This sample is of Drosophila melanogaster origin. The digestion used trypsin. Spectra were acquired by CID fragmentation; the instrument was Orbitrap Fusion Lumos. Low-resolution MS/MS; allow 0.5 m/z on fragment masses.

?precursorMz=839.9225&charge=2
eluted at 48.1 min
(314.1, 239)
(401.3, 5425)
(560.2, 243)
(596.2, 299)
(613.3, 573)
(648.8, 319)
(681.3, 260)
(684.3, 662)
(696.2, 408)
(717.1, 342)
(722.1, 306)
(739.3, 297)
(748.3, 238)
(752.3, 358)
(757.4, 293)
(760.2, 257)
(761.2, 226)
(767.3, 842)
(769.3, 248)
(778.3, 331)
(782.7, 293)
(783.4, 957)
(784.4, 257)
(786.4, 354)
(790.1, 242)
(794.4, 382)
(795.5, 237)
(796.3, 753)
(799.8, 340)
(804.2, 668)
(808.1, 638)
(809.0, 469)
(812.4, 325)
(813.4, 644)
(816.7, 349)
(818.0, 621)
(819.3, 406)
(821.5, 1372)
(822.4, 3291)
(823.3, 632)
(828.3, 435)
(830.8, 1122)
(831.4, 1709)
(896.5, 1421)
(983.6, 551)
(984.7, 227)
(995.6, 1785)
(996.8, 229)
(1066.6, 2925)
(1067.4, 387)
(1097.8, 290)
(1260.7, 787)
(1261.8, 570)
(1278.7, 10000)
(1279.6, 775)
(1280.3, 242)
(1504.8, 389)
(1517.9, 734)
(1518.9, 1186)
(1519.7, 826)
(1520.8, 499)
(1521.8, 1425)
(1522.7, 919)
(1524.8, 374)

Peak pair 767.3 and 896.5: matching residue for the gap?
Observed 129.2, residue mass 129.0, matched to glutamate (E).

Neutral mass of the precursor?
With 1.00728 as the proton mass, (m/z − 1.00728) × 2 = 1677.830 Da.

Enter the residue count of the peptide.
Peptide length = 12 residues.

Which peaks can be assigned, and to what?
401.3 = y_3, 596.2 = y_5-NH3, 613.3 = y_5, 684.3 = y_6, 767.3 = b_4, 783.4 = y_7, 784.4 = y_7 M+1, 830.8 = parent-H2O++, 896.5 = b_5, 983.6 = y_9, 984.7 = y_9 M+1, 995.6 = b_6, 996.8 = b_6 M+1, 1066.6 = b_7, 1067.4 = b_7 M+1, 1278.7 = b_9, 1279.6 = b_9 M+1, 1504.8 = b_11

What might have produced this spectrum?
(tmtpro)-NYNAEVAPDPER (confident, 99%)

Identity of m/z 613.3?
The annotation at m/z 613.3 is y_5, which stands for the last 5 residues (PDPER), charge 1+.

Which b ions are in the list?
b4, b5, b6, b7, b9 and b11.